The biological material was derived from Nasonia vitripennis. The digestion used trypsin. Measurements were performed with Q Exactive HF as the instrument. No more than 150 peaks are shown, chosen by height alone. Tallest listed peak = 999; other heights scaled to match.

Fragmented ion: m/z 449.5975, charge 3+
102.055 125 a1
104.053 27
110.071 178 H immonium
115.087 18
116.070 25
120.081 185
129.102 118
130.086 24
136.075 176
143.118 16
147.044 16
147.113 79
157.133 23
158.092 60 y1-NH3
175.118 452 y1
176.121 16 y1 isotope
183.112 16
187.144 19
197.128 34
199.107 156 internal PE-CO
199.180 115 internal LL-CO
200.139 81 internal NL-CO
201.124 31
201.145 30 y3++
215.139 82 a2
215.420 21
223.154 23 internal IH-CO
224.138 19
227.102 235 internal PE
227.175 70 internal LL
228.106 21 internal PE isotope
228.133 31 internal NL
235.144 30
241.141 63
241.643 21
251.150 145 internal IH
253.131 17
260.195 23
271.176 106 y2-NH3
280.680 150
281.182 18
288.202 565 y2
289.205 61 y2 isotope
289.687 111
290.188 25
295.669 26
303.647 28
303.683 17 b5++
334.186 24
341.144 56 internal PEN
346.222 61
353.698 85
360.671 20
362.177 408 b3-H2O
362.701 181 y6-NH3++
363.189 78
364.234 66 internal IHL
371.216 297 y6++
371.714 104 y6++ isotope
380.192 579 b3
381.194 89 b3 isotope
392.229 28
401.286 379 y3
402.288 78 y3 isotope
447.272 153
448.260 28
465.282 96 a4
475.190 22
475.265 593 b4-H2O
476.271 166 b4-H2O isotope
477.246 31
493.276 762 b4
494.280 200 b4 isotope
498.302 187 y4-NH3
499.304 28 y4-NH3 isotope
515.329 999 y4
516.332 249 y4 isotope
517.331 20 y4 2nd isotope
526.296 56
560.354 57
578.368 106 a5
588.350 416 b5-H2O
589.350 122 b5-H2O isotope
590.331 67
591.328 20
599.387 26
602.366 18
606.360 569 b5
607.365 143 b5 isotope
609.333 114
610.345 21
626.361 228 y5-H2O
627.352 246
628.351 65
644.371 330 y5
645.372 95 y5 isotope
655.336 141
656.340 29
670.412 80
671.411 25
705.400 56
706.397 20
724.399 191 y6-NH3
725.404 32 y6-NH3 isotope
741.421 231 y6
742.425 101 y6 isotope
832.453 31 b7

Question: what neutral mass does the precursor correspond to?
From (m/z − 1.00728) × 3 we get 1345.771 Da.

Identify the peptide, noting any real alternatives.
EIHLLPENLLR
P(correct): 0.99